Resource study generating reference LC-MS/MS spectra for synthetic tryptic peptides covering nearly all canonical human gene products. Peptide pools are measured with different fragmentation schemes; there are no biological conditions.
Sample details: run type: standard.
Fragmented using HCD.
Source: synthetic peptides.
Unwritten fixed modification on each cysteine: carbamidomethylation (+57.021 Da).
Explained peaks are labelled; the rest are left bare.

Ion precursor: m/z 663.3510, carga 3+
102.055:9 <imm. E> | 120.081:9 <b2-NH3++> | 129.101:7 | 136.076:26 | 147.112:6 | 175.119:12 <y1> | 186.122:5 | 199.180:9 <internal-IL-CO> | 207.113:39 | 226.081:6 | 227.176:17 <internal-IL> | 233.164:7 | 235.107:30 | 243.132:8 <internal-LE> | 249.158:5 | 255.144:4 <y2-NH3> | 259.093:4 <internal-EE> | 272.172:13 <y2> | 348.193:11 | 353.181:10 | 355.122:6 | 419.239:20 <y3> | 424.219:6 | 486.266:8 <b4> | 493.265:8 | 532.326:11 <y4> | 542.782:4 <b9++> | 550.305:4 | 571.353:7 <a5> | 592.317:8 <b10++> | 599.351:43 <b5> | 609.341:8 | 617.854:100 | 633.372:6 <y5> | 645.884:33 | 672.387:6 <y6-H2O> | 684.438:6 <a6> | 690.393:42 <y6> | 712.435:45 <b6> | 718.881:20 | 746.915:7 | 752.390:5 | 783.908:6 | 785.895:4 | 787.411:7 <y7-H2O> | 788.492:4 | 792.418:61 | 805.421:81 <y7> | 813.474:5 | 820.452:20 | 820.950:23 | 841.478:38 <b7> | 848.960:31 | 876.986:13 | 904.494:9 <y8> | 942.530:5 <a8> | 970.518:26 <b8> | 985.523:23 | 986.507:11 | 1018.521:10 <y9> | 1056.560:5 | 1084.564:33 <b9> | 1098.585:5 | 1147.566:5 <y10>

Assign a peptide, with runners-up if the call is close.
RVETILEENVDGTIFPR (prob. 0.99)

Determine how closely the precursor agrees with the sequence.
Since the calculated m/z is 663.3531, the error works out to -3.2 ppm.

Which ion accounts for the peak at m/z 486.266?
Peak m/z 486.266 -> b4: the first 4 residues (RVET), charge 1+.

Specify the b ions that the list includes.
b4, b5, b6, b7, b8, b9 and b10.

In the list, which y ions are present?
y1, y2, y3, y4, y5, y6, y7, y8, y9 and y10.